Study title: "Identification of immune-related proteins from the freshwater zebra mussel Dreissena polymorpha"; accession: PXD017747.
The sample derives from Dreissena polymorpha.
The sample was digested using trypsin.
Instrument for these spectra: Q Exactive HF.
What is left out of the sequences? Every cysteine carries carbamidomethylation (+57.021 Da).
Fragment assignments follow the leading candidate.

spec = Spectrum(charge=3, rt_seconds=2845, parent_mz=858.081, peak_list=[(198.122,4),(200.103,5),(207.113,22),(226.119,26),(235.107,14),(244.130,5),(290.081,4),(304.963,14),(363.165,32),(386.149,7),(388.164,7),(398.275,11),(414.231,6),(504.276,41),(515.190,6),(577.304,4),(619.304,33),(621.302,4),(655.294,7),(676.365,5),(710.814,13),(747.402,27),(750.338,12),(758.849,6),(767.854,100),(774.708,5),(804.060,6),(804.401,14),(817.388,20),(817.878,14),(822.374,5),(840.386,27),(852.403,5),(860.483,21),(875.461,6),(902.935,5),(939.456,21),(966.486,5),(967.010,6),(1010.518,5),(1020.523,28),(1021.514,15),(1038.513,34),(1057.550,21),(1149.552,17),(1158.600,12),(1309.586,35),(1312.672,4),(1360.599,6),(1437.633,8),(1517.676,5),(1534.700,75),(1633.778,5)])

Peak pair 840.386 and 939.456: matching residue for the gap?
Gap 99.070: valine (V), residue mass 99.068.

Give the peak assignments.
{"504.276": "y4", "619.304": "y5", "747.402": "y6", "860.483": "y7", "1020.523": "y8", "1149.552": "y9", "1309.586": "y10", "655.294": "y10^2", "1437.633": "y11", "1534.700": "y12", "767.854": "y12^2", "1633.778": "y13", "817.388": "y13^2", "966.486": "y16^2", "235.107": "b2", "363.165": "b3", "840.386": "b7", "939.456": "b8", "1038.513": "b9", "244.130": "y4-17^2", "710.814": "y11-17^2", "1517.676": "y12-17", "758.849": "y12-18^2", "822.374": "b7-18", "207.113": "a2", "852.403": "p-17^3", "198.122": "internal PQ-28", "200.103": "internal AQ", "226.119": "internal PQ", "290.081": "internal CE", "386.149": "internal PQC", "398.275": "internal KAVV", "414.231": "internal DKAV", "515.190": "internal PQCE"}

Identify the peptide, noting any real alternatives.
YAQYDKAVVPQCECLKDTVER
ID confidence: 99%
Also possible: none in contention

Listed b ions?
b2, b3, b7, b8 and b9.

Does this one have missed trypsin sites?
Yes, 2: after K6 and K16.

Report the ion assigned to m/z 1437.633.
m/z: 1437.633 | Ion: y11 | Description: the last 11 residues (QCECLKDTVER), charge 1+

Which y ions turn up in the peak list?
y4, y5, y6, y7, y8, y9, y10, y11, y12, y13 and y16.